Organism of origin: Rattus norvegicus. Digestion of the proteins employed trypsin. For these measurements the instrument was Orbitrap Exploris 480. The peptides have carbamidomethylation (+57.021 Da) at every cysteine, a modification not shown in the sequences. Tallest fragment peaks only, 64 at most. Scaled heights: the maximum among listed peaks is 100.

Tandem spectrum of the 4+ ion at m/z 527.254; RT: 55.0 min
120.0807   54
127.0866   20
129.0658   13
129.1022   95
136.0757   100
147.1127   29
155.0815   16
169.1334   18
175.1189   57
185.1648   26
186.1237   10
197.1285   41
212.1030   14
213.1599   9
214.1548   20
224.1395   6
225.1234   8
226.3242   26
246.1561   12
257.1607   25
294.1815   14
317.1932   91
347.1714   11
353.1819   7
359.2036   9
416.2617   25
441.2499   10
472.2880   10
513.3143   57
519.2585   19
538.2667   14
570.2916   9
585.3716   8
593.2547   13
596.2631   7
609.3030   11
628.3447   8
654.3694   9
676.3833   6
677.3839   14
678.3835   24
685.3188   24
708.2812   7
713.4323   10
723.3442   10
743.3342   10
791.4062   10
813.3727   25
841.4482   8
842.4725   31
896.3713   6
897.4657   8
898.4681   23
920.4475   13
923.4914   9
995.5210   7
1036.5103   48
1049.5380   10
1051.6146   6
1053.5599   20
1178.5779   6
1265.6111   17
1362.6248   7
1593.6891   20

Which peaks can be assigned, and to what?
Imm-F (120.0807); Imm-Y (136.0757); y1 (175.1189); y2 (246.1561); y5++ (257.1607); y3 (317.1932); y4 (416.2617); y5 (513.3143); b4 (538.2667); b5 (609.3030); y6 (628.3447); b6 (723.3442); y7 (791.4062); y8 (920.4475); b13 (1593.6891)

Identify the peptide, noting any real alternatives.
KFFDANYDGKEYDPVAAR
Confidence in the match: firm, 99%

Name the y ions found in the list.
y1, y2, y3, y4, y5, y6, y7 and y8.

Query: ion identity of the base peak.
m/z 136.0757 represents Imm-Y, namely the immonium ion of tyrosine.

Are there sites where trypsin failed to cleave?
Yes; the enzyme missed 2, after K1 and K10.